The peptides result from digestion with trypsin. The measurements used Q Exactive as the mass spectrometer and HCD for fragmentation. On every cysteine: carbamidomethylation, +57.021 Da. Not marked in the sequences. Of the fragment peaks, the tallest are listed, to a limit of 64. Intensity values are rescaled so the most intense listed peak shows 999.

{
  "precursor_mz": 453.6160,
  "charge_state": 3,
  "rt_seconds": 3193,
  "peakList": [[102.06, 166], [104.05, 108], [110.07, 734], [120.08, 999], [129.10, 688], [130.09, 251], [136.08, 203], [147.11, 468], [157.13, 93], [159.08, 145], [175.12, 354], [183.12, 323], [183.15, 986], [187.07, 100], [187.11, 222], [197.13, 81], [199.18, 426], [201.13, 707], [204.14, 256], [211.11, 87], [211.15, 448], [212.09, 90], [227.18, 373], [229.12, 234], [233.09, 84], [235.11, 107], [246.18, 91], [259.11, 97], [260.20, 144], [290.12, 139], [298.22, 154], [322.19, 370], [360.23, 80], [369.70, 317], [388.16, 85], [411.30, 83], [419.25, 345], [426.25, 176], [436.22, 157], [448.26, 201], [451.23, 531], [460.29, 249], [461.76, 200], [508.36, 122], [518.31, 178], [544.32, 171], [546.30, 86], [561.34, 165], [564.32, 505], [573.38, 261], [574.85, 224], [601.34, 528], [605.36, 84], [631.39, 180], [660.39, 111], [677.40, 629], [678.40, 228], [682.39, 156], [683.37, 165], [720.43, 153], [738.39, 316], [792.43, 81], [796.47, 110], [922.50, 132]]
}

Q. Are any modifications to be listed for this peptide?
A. No, none to report.

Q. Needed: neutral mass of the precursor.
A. The calculation (m/z − 1.00728) × 3 returns 1357.826 Da.

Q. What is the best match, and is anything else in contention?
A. PLLLALHGPSGVGK
Conf.: confident, 99%

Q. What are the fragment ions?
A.
- imm. H, 110.07
- y1-H2O, 129.10
- y1-NH3, 130.09
- y1, 147.11
- a2, 183.15
- y2-NH3, 187.11
- y2, 204.14
- b2, 211.15
- internal ALH, 322.19
- y4, 360.23
- y8++, 369.70
- y9++, 426.25
- y10++, 461.76
- b5, 508.36
- y11++, 518.31
- y6, 544.32
- y12++, 574.85
- y7, 601.34
- y13++, 631.39
- y8, 738.39
- y10, 922.50

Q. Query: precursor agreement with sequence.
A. Taking 453.6100 as the calculated m/z, the error equals +13.2 ppm.

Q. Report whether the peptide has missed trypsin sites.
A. No, none.

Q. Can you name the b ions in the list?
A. b2 and b5.